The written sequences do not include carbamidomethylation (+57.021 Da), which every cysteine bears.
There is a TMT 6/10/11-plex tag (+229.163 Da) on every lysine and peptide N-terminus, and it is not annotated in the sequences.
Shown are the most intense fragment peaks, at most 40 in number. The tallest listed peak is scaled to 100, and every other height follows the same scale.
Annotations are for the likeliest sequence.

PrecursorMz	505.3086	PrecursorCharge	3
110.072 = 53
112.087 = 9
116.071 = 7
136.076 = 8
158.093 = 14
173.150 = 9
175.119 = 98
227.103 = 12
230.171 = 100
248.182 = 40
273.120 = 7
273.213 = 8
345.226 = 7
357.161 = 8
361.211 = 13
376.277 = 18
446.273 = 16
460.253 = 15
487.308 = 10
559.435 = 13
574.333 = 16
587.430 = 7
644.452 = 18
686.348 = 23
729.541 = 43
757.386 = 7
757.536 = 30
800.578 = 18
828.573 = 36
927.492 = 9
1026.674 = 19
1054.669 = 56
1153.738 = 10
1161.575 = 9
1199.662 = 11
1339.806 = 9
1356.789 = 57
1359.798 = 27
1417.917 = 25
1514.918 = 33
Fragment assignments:
112.09 → Imm-R-NH3
158.09 → y(1)-NH3
175.12 → y(1)
227.10 → int(PE)
230.17 → cleaved tag
273.12 → y(2)-NH3
460.25 → y(4)
559.44 → a(1)
587.43 → b(1)
644.45 → b(2)
686.35 → y(6)
729.54 → a(3)
757.39 → y(7)
757.54 → b(3)
800.58 → a(4)
828.57 → b(4)
927.49 → y(9)
1026.67 → a(6)
1054.67 → b(6)
1153.74 → b(7)
1339.81 → b(9)
Putative peptide: KGLAPEVADR
Probability: 0.99
Explained intensity: 59%
Backbone bonds with an ion: 7 of 9
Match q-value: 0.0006
Neutral mass: 1512.904 Da
Stretches of unproven order: P5-E6, A8-D9

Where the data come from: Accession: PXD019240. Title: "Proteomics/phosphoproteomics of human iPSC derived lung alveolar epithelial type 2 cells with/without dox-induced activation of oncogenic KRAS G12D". Organism: Homo sapiens. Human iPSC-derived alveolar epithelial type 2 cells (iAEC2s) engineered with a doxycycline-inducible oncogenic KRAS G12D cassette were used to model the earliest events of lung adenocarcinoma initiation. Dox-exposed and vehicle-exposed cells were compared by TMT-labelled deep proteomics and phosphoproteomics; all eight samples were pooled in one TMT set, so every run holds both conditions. Proteins were digested with trypsin. Analysis was carried out on Q Exactive HF-X. Fragments with a clear isotope pattern were recalculated as singly charged ions.